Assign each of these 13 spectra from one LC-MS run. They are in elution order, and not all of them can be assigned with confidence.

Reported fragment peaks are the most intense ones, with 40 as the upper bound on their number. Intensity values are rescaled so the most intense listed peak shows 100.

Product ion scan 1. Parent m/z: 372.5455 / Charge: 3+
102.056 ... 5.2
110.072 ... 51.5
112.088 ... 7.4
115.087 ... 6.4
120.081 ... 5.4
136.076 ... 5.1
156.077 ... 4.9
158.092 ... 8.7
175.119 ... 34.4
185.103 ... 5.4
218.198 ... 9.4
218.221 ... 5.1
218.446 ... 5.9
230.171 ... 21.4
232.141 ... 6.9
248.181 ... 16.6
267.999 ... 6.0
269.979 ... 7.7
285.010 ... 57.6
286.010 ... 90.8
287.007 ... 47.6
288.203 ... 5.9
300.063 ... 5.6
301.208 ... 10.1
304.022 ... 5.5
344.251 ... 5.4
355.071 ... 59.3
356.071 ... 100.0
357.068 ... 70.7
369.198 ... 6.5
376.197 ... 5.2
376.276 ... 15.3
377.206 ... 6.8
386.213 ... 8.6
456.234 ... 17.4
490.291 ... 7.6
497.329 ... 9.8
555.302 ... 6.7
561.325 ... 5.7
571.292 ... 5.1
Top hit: (+229.16)-M(+15.99)LAVSHGR
Confidence: 99%
Molecular formula: C44[13C]4H83N14[15N]O13S
Theoretical neutral mass: 1114.6120 Da
Precursor mass error: +2.4 ppm
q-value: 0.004
Assignments:
110.072,Imm-H
112.088,Imm-R-NH3
158.092,y1-NH3
175.119,y1
185.103,y3^2+
230.171,intact tag
232.141,y2
369.198,y3
377.206,b1
456.234,y4
490.291,b2
497.329,b3-CH4SO
555.302,y5
561.325,b3

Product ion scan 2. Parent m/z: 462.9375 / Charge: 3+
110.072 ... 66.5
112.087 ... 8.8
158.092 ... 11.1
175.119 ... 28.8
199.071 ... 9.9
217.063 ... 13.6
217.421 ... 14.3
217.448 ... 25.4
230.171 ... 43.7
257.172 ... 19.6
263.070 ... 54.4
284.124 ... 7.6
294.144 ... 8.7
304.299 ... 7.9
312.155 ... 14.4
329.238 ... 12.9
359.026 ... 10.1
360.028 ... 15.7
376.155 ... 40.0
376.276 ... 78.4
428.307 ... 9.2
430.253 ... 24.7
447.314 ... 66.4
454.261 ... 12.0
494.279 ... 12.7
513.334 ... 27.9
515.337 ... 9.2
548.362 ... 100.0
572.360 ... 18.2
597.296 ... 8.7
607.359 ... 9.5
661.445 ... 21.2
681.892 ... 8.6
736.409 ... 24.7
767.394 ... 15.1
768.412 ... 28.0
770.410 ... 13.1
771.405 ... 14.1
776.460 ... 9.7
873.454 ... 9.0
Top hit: (+229.16)-TYLEHHK(+229.16) selected as M+1
Confidence: 98%
Molecular formula: C58[13C]8H102N14[15N]2O16
Theoretical neutral mass: 1384.7869 Da
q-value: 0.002
Assignments:
110.072,Imm-H
230.171,intact tag
257.172,y2^2+
376.276,y1
494.279,b2
513.334,y2
607.359,b3
736.409,b4
873.454,b5

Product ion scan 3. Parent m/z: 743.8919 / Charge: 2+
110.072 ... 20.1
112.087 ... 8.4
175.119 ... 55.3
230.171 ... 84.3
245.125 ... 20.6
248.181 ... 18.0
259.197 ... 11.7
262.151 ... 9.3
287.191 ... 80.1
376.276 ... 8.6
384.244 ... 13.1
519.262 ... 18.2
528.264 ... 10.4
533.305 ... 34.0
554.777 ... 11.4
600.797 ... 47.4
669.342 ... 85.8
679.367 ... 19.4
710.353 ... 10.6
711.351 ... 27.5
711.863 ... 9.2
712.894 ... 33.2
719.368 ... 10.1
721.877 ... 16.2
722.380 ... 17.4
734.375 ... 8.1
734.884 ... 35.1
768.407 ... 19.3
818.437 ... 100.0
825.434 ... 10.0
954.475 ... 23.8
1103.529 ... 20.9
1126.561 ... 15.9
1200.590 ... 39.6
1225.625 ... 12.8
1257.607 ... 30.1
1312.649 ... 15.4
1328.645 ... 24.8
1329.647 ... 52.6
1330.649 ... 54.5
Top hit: (+229.16)-GPP(+15.99)GDVGETAVSR
Confidence: 70%
Assignments:
112.087,Imm-R-NH3
175.119,y1
230.171,intact tag
245.125,y2-NH3
259.197,a1
262.151,y2
287.191,b1
384.244,b2
533.305,y5
600.797,y12^2+
669.342,b5
719.368,y7
734.884,precursor-H2O^2+
768.407,b6
818.437,y8
825.434,b7
954.475,b8
1103.529,y11
1126.561,b10
1200.590,y12
1225.625,b11
1312.649,b12

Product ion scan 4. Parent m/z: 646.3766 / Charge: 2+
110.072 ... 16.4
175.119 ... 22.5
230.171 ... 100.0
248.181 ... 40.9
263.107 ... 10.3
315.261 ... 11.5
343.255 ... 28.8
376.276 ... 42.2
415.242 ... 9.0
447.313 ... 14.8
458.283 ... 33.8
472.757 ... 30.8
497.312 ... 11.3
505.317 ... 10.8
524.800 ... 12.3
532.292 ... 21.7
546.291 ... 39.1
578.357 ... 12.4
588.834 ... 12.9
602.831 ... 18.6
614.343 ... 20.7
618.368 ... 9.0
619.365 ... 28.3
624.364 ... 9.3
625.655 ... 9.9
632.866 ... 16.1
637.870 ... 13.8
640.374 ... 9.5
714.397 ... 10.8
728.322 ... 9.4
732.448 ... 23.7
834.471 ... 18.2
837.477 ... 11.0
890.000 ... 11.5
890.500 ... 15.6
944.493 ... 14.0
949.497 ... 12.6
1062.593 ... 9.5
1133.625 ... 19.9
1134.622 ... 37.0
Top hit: (+229.16)-LN(+0.98)QQMAK(+229.16)
Confidence: 99%
Molecular formula: C50[13C]8H100N12[15N]2O16S
Theoretical neutral mass: 1290.7372 Da
Precursor mass error: +1.2 ppm
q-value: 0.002
Assignments:
230.171,intact tag
315.261,a1
343.255,b1
376.276,y1
447.313,y2
458.283,b2
578.357,y3
714.397,b4
834.471,y5
949.497,y6

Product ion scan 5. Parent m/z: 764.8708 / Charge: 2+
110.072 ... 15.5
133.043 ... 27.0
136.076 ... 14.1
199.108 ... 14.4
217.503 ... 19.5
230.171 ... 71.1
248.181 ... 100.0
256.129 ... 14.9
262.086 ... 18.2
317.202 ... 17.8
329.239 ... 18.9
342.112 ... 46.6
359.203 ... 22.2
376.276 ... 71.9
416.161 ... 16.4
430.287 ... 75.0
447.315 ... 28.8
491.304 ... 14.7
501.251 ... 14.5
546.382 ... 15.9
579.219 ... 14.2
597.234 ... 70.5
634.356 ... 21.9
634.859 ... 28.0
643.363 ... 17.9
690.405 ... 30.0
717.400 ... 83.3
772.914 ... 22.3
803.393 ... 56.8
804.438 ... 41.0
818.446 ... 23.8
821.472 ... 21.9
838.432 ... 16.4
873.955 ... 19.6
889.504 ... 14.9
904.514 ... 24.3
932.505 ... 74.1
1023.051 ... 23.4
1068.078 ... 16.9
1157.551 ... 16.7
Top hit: (+229.16)-SLPYNQPGTC(+57.02)Y
Confidence: 99%
Molecular formula: C65[13C]4H102N15[15N]O21S
Theoretical neutral mass: 1527.7231 Da
Precursor mass error: +2.6 ppm
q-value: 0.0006
Assignments:
133.043,Imm-C(cam)
136.076,Imm-Y
230.171,intact tag
256.129,int. PGT
317.202,b1
342.112,y2
416.161,int. PGTC(+57.02)
430.287,b2
579.219,y5-H2O
597.234,y5
690.405,b4
904.514,a6
932.505,b6

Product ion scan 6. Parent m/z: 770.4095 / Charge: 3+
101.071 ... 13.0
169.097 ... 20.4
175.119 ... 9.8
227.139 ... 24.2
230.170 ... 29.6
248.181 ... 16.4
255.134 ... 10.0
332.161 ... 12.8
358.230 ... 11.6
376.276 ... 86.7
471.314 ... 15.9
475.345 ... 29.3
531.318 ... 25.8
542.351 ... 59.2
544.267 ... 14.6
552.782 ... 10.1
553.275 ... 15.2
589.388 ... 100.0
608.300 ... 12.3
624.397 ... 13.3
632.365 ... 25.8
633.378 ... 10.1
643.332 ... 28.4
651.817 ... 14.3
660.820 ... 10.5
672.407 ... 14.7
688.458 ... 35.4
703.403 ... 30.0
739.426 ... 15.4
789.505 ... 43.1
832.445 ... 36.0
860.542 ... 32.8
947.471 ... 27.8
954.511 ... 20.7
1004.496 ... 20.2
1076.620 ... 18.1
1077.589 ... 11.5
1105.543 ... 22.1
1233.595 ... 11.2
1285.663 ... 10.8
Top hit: (+229.16)-CVVTAEDGTQSEATVNVK(+229.16)
Confidence: 99%
Molecular formula: C91[13C]8H167N23[15N]2O35S
Theoretical neutral mass: 2308.1986 Da
Precursor mass error: +3.5 ppm
Assignments:
101.071,Imm-Q
230.170,intact tag
376.276,y1
475.345,y2
531.318,b3
589.388,y3
632.365,b4
688.458,y4
703.403,b5
789.505,y5
832.445,b6
860.542,y6
947.471,b7
1004.496,b8
1076.620,y8
1105.543,b9
1233.595,b10

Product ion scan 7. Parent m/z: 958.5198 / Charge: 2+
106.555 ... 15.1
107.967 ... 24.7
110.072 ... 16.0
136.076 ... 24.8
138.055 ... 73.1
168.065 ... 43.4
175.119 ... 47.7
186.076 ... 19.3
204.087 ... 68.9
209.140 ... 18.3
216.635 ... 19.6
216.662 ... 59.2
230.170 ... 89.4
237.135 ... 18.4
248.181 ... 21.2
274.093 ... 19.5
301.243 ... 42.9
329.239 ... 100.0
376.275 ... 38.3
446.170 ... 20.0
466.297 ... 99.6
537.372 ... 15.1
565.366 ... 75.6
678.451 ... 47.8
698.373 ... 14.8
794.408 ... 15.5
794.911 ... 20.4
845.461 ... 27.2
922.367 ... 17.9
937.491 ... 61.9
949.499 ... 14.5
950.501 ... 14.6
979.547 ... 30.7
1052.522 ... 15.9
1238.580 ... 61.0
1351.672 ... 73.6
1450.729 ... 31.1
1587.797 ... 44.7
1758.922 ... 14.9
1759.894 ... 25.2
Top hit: (+229.16)-VHVIGEDAAC(+57.02)IAYIR
Confidence: 99%
Molecular formula: C82[13C]4H139N22[15N]O24S
Theoretical neutral mass: 1915.0189 Da
Precursor mass error: +3.2 ppm
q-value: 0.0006
Assignments:
110.072,Imm-H
136.076,Imm-Y
175.119,y1
209.140,int. HV-CO
230.170,intact tag
237.135,int. HV
301.243,a1
329.239,b1
466.297,b2
537.372,a3
565.366,b3
678.451,b4
794.408,y14^2+
794.911,y14^2+ isotope
937.491,y8
979.547,b7
1052.522,y9
1238.580,y11
1351.672,y12
1450.729,y13
1587.797,y14

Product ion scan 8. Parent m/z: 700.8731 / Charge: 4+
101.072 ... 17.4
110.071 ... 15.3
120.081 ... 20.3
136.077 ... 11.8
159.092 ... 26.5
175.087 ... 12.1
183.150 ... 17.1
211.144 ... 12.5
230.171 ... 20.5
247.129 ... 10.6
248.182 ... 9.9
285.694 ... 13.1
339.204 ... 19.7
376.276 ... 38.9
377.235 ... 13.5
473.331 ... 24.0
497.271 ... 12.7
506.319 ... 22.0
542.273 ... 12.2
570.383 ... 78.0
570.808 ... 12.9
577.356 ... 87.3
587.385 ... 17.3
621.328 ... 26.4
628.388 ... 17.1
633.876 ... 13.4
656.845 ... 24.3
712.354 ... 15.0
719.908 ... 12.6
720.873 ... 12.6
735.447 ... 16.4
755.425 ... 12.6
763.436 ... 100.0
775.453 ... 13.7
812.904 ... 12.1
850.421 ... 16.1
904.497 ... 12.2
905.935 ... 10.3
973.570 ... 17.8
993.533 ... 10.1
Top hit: (+229.16)-YIAWPLQGW(+15.99)QATFGGGDHPPK(+229.16)
Confidence: 70%
Assignments:
101.072,Imm-Q
110.071,Imm-H
120.081,Imm-F
136.077,Imm-Y
159.092,Imm-W
183.150,int. PL-CO
211.144,int. PL
230.171,intact tag
285.694,y3^2+
339.204,int. PLQ
376.276,y1
473.331,y2
497.271,y8^2+
506.319,b2
570.383,y3
570.808,y9^2+
577.356,b3
621.328,y10^2+
656.845,y11^2+
712.354,y12-NH3^2+
720.873,y12^2+
763.436,b4
812.904,y13-H2O^2+
850.421,y14^2+
905.935,y15-NH3^2+
973.570,b6
993.533,y8

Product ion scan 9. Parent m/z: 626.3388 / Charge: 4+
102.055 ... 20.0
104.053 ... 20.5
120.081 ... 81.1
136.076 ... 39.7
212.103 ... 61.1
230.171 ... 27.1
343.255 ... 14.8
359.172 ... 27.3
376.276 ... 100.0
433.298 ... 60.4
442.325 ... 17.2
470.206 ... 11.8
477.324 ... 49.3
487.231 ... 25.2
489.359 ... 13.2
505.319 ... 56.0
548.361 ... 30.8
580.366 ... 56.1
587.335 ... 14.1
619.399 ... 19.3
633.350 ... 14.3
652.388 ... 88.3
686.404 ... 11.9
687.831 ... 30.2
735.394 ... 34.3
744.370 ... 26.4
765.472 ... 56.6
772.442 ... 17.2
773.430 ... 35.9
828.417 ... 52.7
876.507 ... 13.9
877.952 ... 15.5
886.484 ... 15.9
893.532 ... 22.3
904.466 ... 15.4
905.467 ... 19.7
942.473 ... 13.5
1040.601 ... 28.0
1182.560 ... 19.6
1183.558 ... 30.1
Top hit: (+229.16)-LVSQDNFGFDLPAVEAATK(+229.16) + a sodium ion in place of a proton (+21.982 Da) (site open)
Confidence: 90%
Assignments:
102.055,Imm-E
120.081,Imm-F
230.171,intact tag
343.255,b1
376.276,y1
442.325,b2
477.324,y2
548.361,y3
619.399,y4
633.350,y10^2+
735.394,y12^2+
772.442,b5
886.484,b6

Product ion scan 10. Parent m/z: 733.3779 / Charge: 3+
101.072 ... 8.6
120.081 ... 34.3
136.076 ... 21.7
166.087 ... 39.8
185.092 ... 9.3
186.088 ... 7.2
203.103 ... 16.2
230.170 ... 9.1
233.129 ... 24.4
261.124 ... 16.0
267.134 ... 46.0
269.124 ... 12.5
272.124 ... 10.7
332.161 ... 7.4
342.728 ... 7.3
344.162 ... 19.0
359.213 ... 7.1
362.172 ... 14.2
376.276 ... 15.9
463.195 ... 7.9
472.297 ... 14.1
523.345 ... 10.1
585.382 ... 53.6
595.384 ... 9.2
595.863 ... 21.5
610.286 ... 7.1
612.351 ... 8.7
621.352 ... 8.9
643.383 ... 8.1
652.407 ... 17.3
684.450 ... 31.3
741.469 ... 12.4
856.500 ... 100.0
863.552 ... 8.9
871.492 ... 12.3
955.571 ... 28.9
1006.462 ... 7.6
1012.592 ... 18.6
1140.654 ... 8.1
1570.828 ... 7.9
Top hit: (+229.16)-EILVGDVGQTVDDPYTTF
Confidence: 99%
Molecular formula: C96[13C]4H153N20[15N]O34
Theoretical neutral mass: 2197.0993 Da
Precursor mass error: +5.7 ppm
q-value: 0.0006
Assignments:
101.072,Imm-Q
120.081,Imm-F
136.076,Imm-Y
166.087,y1
185.092,int. TT-H2O
186.088,int. GQ
203.103,int. TT
230.170,intact tag
233.129,int. PY-CO
261.124,int. PY
267.134,y2
272.124,int. VGD
344.162,int. PYT-H2O
359.213,b1
362.172,int. PYT
472.297,b2
585.382,b3
610.286,y5-H2O
684.450,b4
741.469,b5
856.500,b6
955.571,b7
1012.592,b8
1140.654,b9
1570.828,b13

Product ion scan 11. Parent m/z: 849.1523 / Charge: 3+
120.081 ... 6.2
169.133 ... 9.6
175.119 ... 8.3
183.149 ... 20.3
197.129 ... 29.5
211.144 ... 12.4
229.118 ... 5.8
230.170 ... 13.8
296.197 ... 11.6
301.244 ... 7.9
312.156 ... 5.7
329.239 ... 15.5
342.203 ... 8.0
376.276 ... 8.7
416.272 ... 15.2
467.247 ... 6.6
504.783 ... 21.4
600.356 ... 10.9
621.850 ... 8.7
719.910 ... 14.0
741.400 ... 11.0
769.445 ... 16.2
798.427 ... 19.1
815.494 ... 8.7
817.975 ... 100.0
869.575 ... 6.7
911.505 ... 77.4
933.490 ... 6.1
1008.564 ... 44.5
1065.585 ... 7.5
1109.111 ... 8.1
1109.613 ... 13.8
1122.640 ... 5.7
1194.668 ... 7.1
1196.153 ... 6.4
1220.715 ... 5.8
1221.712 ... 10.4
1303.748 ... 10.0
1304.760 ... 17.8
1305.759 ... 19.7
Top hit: unassigned

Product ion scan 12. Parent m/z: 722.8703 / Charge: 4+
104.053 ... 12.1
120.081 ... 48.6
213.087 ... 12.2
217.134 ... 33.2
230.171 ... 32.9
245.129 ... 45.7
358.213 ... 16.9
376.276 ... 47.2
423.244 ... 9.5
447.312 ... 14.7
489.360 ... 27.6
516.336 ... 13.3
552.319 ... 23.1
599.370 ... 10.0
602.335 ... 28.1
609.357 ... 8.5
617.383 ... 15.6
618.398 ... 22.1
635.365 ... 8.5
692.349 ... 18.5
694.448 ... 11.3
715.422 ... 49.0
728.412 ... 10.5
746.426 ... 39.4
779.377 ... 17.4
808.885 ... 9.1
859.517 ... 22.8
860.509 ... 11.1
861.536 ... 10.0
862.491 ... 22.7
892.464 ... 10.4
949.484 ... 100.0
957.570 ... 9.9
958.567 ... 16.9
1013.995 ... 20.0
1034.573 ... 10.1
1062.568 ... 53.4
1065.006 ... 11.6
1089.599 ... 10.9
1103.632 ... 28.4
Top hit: (+229.16)-DVSALFPDVVNC(+57.02)MQTDNLELK(+229.16) and a sodium ion in place of a proton (+21.982 Da), position not fixed by the fragments
Confidence: 40%
Assignments:
104.053,Imm-M
120.081,Imm-F
230.171,intact tag
358.213,int. LFP
376.276,y1
489.360,y2
602.335,b4
618.398,y3
715.422,b5
808.885,y11^2+
862.491,b6
1013.995,y15^2+

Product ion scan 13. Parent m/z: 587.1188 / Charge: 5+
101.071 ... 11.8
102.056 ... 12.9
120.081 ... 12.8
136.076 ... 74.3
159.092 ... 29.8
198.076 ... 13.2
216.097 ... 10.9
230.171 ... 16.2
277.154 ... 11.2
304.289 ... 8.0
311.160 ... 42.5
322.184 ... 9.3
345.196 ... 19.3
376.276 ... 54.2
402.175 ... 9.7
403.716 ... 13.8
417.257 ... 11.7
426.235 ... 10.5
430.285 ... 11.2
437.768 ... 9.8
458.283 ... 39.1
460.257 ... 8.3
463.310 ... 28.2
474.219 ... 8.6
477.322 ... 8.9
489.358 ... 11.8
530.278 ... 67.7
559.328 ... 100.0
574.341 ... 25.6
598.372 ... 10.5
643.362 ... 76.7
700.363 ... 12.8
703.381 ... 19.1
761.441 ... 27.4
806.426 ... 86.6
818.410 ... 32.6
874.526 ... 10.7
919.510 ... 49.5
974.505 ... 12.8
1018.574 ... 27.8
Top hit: (+229.16)-GNEIYLVWSQLPSLQGVDEE(-18.01)SK(+229.16)
Confidence: 70%
Competing matches: (+229.16)-GNEIYLVWSQLPSLQGVDE(-18.01)ESK(+229.16) 10%
Assignments for the leading candidate:
101.071,Imm-Q
102.056,Imm-E
136.076,Imm-Y
159.092,Imm-W
216.097,int. SQ
230.171,intact tag
277.154,int. IY
376.276,y1
402.175,int. WSQ
426.235,int. SQLP
463.310,y2
530.278,b3
574.341,y3
643.362,b4
700.363,y11^2+
703.381,y4
806.426,b5
818.410,y5
919.510,b6
974.505,y7
1018.574,b7

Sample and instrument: Taxon: Rattus norvegicus. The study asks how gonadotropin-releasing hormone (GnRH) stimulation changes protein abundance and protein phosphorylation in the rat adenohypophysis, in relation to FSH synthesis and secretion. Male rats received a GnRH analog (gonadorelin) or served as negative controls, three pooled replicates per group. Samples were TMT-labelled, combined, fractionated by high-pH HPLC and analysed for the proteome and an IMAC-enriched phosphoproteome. Recorded for this sample: material: adenohypophysis; multiplexed conditions: negative control and GnRH (gonadorelin) treated. For digestion, trypsin was used. Instrument: Q Exactive HF; fragmentation: HCD.